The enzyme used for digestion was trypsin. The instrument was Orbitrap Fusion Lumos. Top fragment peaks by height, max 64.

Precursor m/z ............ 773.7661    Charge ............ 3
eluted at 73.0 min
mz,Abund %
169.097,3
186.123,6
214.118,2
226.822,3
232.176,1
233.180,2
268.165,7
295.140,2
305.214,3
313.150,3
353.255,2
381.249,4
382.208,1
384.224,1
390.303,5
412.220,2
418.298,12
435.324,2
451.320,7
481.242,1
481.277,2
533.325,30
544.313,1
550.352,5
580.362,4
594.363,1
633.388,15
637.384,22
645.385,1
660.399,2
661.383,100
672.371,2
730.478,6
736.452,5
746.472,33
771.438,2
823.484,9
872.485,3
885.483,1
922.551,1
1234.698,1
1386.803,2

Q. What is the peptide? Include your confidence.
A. NVPAVIYGAVTPTNVSVGEK(+304.21) [99%]

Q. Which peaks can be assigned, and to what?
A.
m/z 637.384: y(3)
m/z 823.484: y(5)
m/z 451.320: y(1)
m/z 186.123: a(2)
m/z 736.452: y(4)
m/z 580.362: y(2)
m/z 305.214: cleaved tag
m/z 214.118: b(2)
m/z 481.277: b(5)
m/z 594.363: b(6)
m/z 1234.698: y(9)
m/z 382.208: b(4)
m/z 885.483: b(9)
m/z 922.551: y(6)

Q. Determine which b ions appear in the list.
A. b2, b4, b5, b6 and b9.

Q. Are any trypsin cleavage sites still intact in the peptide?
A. The peptide contains none.